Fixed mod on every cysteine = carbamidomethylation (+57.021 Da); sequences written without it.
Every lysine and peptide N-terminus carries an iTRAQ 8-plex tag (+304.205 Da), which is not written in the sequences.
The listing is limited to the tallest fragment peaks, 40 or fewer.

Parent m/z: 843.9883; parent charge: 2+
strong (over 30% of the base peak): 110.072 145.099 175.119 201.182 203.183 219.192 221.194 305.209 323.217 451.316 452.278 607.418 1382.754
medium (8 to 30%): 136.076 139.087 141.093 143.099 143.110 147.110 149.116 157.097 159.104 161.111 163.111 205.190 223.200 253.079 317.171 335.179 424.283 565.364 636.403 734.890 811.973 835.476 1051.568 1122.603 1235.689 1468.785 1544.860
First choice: FLAEEADRK
Confidence: 99%
Modified residues: only the fixed ones
Monoisotopic mass: 1685.9562 Da
Intensity explained: 22%
Backbone bonds with an ion: 5 of 8
Precursor neutral mass: 1685.962 Da
Residues whose order the peaks leave open: E4-D7
Labelled peaks: b1 at 452.28; y1 at 451.32; y2 at 607.42; y8 at 1235.69; y7 at 1122.60; b2 at 565.36; p-NH3²⁺ at 835.48; b3 at 636.40; a1 at 424.28; y6 at 1051.57

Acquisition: Organism of origin: Penaeus vannamei. Experimental condition: material: hepatopancreas; treatment: white spot syndrome virus infection; time: 12 h post infection. Enzyme used for proteolysis: trypsin. MS used: Q Exactive HF.